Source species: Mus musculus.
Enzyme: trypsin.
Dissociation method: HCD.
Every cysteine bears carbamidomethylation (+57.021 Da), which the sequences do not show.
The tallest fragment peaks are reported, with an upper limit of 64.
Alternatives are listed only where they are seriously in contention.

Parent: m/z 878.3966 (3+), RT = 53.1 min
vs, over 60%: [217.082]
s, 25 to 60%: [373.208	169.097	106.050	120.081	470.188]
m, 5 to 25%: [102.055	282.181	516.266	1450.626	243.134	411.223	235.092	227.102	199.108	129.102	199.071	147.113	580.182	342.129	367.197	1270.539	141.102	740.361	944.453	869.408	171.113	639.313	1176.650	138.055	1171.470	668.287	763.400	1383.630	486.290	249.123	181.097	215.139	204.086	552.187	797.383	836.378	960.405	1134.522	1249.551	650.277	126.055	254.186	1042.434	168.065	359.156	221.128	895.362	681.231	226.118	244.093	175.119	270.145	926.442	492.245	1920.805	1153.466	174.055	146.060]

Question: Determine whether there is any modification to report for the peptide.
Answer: Yes, modified as follows: oxidation to kynurenine on W9.

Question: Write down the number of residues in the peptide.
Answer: Its length is 23 residues.

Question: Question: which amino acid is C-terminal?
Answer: Serine (S)

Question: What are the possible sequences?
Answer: FTDKFTGFW(kyn)DSNPEDQPTPAIES (strong)

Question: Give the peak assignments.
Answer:
imm(E): 102.055
y1: 106.050
imm(F): 120.081
y2-H2O: 217.082
a2: 221.128
y2: 235.092
b2: 249.123
TPA internal: 270.145
PAI internal: 282.181
PED internal: 342.129
PTPA internal: 367.197
PAIE internal: 411.223
PEDQ internal: 470.188
b4: 492.245
y5: 516.266
b5: 639.313
PEDQPT internal: 668.287
b6: 740.361
b7: 797.383
b8-H2O: 926.442
b8: 944.453
b16++: 960.405
b9: 1134.522
b10: 1249.551
b12: 1450.626

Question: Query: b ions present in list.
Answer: b2, b4, b5, b6, b7, b8, b9, b10, b12 and b16.

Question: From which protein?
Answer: Apolipoprotein C-III (Apoc3, P33622), residues 77 to 99.

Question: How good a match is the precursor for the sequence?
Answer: The error is +2.8 ppm, given a calculated m/z of 878.3941.